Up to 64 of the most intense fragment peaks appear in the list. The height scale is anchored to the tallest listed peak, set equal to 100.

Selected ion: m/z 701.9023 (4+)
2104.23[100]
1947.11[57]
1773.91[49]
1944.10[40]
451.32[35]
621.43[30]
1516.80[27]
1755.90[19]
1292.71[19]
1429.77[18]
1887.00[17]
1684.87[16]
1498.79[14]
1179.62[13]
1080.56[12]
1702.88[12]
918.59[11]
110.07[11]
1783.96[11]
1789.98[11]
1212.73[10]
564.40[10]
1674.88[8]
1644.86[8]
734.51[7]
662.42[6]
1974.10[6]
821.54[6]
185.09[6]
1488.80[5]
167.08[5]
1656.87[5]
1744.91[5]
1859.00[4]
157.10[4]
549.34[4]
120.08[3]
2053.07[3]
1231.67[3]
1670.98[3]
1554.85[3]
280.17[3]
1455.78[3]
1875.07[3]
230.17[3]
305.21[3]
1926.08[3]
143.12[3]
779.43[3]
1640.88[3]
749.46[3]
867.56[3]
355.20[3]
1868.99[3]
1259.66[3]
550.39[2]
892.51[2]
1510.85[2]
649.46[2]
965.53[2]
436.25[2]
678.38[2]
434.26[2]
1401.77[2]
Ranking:
- (tmtpro)-MLISSEDVLHSWAIPSLGLK(tmtpro) - almost certain, 99%
Explained intensity: 56%
Bonds covered: 18 of 19
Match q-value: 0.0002
Residues the ladder does not order: S5-E6
Fragment ions: {"451.32": "y1", "564.40": "y2", "621.43": "y3", "734.51": "y4", "821.54": "y5", "918.59": "y6", "436.25": "b1", "549.34": "b2", "662.42": "b3", "749.46": "b4", "965.53": "b6", "1080.56": "b7", "1179.62": "b8", "1292.71": "b9", "1429.77": "b10", "1516.80": "b11", "1702.88": "b12", "1773.91": "b13", "1887.00": "b14", "1498.79": "b11-H2O", "1684.87": "b12-H2O", "1755.90": "b13-H2O", "1868.99": "b14-H2O", "2053.07": "b16-H2O", "1401.77": "a10", "1488.80": "a11", "1674.88": "a12", "1859.00": "a14", "157.10": "int(PS-CO)", "167.08": "int(PS-H2O)", "185.09": "int(PS)", "355.20": "int(PSLG)", "110.07": "imm(H)", "305.21": "whole tag"}

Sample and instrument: Sampled organism(s): Rattus norvegicus. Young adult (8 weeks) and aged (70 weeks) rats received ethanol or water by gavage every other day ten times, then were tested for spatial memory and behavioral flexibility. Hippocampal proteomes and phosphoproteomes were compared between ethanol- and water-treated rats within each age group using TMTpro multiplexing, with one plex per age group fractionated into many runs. The peptides result from digestion with trypsin. Recorded on Q Exactive HF.